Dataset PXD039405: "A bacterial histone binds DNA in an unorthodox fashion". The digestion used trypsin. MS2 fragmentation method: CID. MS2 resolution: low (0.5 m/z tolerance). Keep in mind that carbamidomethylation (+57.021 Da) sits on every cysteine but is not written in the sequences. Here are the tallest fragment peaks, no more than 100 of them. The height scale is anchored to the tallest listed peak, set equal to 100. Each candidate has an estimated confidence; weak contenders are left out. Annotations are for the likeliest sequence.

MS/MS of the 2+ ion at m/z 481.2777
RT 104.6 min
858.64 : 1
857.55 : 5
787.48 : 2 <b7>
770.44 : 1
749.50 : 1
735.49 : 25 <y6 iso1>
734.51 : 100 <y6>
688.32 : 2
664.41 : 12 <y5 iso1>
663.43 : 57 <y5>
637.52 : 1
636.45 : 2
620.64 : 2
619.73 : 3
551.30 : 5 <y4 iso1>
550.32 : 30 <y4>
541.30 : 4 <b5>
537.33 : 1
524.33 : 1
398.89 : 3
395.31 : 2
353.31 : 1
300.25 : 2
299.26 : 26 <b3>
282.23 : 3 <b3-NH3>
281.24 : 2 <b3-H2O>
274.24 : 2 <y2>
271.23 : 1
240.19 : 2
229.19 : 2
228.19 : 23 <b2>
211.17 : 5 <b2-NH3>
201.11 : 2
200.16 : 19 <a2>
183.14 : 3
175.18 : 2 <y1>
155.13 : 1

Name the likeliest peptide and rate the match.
{"NLALEFVR": "99%"}

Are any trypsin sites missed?
It has none.

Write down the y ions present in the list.
y1, y2, y4, y5 and y6.

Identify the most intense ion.
m/z 734.51 is identified as y6, representing the last 6 residues (ALEFVR), charge 1+.

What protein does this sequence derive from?
Fructose-1,6-bisphosphatase (AZI86_14510, A0A150WJX7, Bdellovibrio bacteriovorus), residues 4 to 11 (not unique: other genes encoding it, 3).